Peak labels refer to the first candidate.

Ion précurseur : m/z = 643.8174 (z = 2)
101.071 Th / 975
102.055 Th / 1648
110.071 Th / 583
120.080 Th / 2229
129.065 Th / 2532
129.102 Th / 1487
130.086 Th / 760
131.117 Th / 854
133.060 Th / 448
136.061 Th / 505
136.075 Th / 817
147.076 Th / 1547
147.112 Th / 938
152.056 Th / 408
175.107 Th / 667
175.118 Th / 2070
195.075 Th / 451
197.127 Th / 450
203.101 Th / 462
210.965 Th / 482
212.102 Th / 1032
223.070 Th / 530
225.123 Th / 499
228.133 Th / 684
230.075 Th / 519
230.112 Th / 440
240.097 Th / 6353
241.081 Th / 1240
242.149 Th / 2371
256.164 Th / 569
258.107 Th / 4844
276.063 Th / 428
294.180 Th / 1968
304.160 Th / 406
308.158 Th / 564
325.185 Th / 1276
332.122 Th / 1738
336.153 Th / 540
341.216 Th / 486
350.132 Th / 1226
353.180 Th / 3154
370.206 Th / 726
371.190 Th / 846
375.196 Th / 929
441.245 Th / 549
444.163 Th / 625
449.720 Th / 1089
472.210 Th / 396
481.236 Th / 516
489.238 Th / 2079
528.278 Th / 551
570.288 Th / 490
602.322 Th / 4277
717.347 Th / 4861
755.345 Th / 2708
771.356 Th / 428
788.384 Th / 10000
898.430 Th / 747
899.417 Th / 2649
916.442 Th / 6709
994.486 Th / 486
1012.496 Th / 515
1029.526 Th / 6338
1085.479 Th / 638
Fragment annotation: y1 at 175.118; y2 at 304.160; y3 at 375.196; y4 at 489.238; y5 at 602.322; y6 at 717.347; y7 at 788.384; y8 at 916.442; y9 at 1029.526; b2 at 258.107; b3 at 371.190; b5 at 570.288; y4-NH3 at 472.210; y7-NH3 at 771.356; y8-H2O at 898.430; y8-NH3 at 899.417; y8-H2O^2+ at 449.720; y9-NH3 at 1012.496; b2-H2O at 240.097; b2-NH3 at 241.081; b3-H2O at 353.180; b4-H2O at 481.236; a1 at 102.055; a2 at 230.112; int. LN at 228.133; int. QL at 242.149; int. QLQ at 370.206; int. QLQA at 441.245; Q immonium at 101.071
Putative peptide: EQLQADLNAER
Assignment confidence: 0.99
Next best: none
Calculated mass: 1285.6262 Da | Precursor error: -4.7 ppm | Cleavages seen: 9 of 10 | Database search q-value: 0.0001 | Observed mass: 1285.620 Da | Peptide ends: one end was not made by the enzyme | Stretches of unproven order: E1-Q2

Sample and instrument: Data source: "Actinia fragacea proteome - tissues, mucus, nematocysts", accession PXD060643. Biological source: Actinia fragacea. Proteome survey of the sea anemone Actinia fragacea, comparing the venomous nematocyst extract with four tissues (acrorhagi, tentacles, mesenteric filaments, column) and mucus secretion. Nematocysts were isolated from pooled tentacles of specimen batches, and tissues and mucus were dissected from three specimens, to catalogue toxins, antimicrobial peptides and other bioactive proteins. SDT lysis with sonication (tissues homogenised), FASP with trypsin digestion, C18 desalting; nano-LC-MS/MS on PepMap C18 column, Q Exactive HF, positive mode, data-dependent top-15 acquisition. Sample details: extract: SDT buffer protein extract, trypsin digest. Digestion: trypsin. Data were collected with HCD fragmentation on Q Exactive HF.